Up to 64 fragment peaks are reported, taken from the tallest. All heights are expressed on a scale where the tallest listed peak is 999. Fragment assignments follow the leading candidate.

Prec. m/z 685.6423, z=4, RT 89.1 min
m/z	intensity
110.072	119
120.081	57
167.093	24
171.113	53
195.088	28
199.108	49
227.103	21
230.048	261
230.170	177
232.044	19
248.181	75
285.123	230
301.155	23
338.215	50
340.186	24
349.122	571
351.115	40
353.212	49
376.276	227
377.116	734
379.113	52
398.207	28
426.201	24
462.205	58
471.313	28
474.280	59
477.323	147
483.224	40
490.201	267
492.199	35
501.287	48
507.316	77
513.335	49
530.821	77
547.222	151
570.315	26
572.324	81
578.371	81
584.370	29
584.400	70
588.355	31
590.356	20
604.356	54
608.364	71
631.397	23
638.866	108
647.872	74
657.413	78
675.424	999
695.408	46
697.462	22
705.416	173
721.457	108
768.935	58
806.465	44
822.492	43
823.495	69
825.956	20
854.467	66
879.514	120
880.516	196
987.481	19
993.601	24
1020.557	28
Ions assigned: 376.28 (y1), 507.32 (y2), 608.36 (y3), 705.42 (y4), 353.21 (y4^2), 806.47 (y5), 471.31 (b3), 584.40 (b4), 721.46 (b5), 474.28 (b7^2), 530.82 (b8^2), 604.36 (b9^2), 647.87 (b10^2), 768.94 (b12^2), 825.96 (b13^2), 854.47 (b14^2), 590.36 (y3-H2O), 638.87 (b10-H2O^2), 695.41 (b11-H2O^2), 340.19 (internal-PEL), 110.07 (imm. H), 120.08 (imm. F), 230.17 (cleaved tag)
Assignment: (+229.16)-GIALHPELFSIENGLLTPTMK(+229.16) (99%)
Modified residues: a TMT 6/10/11-plex tag on the N-terminus and a TMT 6/10/11-plex tag on K21
Molecular formula: C120[13C]8H209N27[15N]2O34S
Calculated mass: 2738.5447 Da
Share of listed intensity explained: 27%
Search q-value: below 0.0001
Source protein: Long-chain-fatty-acid--CoA ligase (ACSL1, A0A9L0S9A9)
Protein positions: 697-717
Taxon: Equus caballus
Order taken from the database: G1-A3, P6-E7, I11-E12

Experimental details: The biological source of the sample is Equus caballus. Snap-frozen gluteal muscle in RIPA buffer; FASP trypsin digest; C18 desalting; TMT10 labelling, pooled; OFFGEL fractionation into 12 fractions; EASY-nLC 1200 C18 nano-LC; Q Exactive HF-X, top 20 HCD. Proteins were digested with trypsin.